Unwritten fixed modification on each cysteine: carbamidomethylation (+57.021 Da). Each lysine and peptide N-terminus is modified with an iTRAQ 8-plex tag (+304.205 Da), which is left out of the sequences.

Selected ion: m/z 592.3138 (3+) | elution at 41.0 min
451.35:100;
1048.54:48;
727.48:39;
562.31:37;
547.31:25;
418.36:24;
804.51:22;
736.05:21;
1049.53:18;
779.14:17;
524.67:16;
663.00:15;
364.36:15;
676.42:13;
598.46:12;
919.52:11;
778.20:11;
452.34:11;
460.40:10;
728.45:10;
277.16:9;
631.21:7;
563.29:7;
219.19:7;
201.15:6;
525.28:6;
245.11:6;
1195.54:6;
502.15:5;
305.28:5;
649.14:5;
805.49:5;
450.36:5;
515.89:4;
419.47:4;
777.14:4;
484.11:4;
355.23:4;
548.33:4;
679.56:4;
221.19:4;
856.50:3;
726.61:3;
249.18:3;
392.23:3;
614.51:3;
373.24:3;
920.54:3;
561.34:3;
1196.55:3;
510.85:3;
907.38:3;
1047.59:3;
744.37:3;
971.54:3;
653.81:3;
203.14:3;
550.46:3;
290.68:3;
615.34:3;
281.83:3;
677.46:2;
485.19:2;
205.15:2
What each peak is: 290.68 y2++, 364.36 y3++, 418.36 b1+, 419.47 b1+ M+1, 451.35 y1+, 452.34 y1+ M+1, 460.40 b5++, 515.89 b6-H2O++, 524.67 b6++, 547.31 b2+, 548.33 b2+ M+1, 550.46 y6++, 562.31 y2-H2O+, 563.29 y2-H2O+ M+1, 598.46 b7++, 653.81 b8-H2O++, 663.00 b8++, 676.42 b3+, 677.46 b3+ M+1, 679.56 y8++, 727.48 y3+, 728.45 y3+ M+1, 804.51 b4+, 805.49 b4+ M+1, 856.50 y4+, 919.52 b5+, 920.54 b5+ M+1, 971.54 y5+, 1048.54 b6+, 1049.53 b6+ M+1, 1195.54 b7+, 1196.55 b7+ M+1
Putative peptide: LEEQDEFEK
How sure: very high, 99%
Other candidates: n/a
Calculated mass: 1773.9246 Da; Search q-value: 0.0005; Precursor neutral mass: 1773.920 Da; Order taken from the database: none

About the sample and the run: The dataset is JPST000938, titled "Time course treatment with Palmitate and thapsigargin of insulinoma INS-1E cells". The origin of the sample is Rattus rattus. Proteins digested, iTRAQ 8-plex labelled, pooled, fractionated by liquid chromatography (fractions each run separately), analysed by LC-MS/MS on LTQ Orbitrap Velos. The sample: material: INS-1E insulinoma cells; strain: INS-1E. Proteins were subjected to digestion with trypsin. The mass spectrometer used was LTQ Orbitrap Velos, with CID as the fragmentation method. Fragment masses are of low resolution, good to about 0.5 m/z.